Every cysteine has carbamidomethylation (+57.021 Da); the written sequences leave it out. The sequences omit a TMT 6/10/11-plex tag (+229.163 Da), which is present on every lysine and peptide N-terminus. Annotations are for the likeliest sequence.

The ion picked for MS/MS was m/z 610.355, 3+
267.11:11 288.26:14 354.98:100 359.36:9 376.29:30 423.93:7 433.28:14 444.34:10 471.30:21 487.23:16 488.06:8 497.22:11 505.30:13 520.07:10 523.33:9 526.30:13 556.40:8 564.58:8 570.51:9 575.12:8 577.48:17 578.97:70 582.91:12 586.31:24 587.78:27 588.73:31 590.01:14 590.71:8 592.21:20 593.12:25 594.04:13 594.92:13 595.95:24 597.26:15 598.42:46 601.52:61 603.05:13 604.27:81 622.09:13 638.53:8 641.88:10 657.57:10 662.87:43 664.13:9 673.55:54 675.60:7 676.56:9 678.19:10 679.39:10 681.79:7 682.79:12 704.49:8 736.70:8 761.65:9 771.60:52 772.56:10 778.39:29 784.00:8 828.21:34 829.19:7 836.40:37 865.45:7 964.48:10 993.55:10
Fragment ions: 288.26 is y2; 471.30 is b2; 487.23 is y4; 497.22 is b7^2; 526.30 is y9^2; 578.97 is b8^2; 582.91 is y10^2; 586.31 is y5; 604.27 is parent-H2O^3; 662.87 is b10-H2O^2; 771.60 is b12^2; 778.39 is b5; 828.21 is b13^2; 836.40 is y7; 865.45 is b6; 964.48 is y8; 993.55 is b7
First choice: LQPPLSQYSVQALR - 99%
Modified residues: only the fixed ones
Elemental formula: C80[13C]4H138N21[15N]O23
Monoisotopic mass: 1828.0410 Da
Cleavages seen: 10 of 13
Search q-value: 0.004
Neutral mass: 1828.043 Da

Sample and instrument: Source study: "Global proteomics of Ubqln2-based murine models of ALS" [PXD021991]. Species in the dataset: Homo sapiens and Mus musculus. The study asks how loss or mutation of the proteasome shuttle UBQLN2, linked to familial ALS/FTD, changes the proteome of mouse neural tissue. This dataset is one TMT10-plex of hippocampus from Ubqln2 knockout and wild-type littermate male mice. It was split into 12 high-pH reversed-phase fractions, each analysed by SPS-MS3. The sample: material: hippocampus; tmt channels: Ubqln2 knockout and wild type littermates mixed; method: TMT10-plex SPS-MS3, Orbitrap Fusion; fraction: 2. Enzyme: trypsin. The technique used to fragment the peptides was CID. Fragment m/z values are accurate only to about 0.5.